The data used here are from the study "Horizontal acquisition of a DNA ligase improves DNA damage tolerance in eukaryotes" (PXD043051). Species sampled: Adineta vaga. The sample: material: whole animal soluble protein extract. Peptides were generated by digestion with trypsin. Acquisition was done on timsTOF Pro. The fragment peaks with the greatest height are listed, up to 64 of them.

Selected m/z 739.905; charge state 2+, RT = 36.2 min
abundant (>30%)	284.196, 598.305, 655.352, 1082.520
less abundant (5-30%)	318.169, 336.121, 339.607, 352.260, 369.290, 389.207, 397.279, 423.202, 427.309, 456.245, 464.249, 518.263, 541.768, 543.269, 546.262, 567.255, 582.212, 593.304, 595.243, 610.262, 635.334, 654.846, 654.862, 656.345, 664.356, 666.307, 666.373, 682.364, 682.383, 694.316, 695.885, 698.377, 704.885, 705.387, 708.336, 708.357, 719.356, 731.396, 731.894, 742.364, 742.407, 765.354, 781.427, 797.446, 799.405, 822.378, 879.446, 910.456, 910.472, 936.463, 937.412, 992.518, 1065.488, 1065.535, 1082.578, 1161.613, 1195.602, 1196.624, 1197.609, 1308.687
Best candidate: AVLIGDEVH(cam)VAGNK
Assignment confidence: 70%
Measured neutral mass: 1477.795 Da
Assignments: 284.196 (b3), 389.207 (y4), 397.279 (b4), 541.768 (y10++), 598.305 (y11++), 654.846 (y12++), 682.364 (y6), 698.377 (b7), 731.396 (precursor-NH3++), 731.894 (precursor-NH3++ 13C), 781.427 (y7), 797.446 (b8), 910.472 (y8), 1065.488 (y10-NH3), 1082.520 (y10), 1161.613 (b11), 1195.602 (y11), 1308.687 (y12)